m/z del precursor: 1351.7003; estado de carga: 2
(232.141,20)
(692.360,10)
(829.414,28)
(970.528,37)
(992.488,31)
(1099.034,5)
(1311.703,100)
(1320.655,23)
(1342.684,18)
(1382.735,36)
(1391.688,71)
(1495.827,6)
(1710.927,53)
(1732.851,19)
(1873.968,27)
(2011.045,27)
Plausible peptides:
1. FSKTEVHYGSALAPMLPILVSNDGR - 90%
Modified residues: none
Chemical formula: C121H192N32O36S
Monoisotopic mass: 2701.3898 Da
Precursor mass error: -1.4 ppm
Bonds covered: 8 of 24
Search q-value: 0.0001
Source protein: Outer-membrane porin E (oprE, Q88R99)
Protein's organism: Pseudomonas putida
Ion assignments:
  232.14 y2
  970.53 y9
  1311.70 y12
  1382.74 y13
  1495.83 y14
  1710.93 y17
  1873.97 y18
  2011.05 y19
  692.36 b6
  829.41 b7
  992.49 b8
  1320.66 b12
  1391.69 b13
  1732.85 b16
  1342.68 parent-H2O^2

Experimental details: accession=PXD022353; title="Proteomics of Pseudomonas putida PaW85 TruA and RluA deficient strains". Organism of origin: Pseudomonas putida KT2440. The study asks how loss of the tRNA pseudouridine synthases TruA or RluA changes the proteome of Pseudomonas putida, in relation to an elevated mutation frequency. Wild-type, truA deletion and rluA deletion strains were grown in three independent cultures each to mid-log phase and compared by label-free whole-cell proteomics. Conditions of this sample: strain: PaW85 (KT2440 isogenic); material: whole cells; genotype: truA deletion; medium: M9 glucose + casamino acids; time: mid-log phase. The proteins underwent trypsin digestion. Instrument: LTQ Orbitrap XL.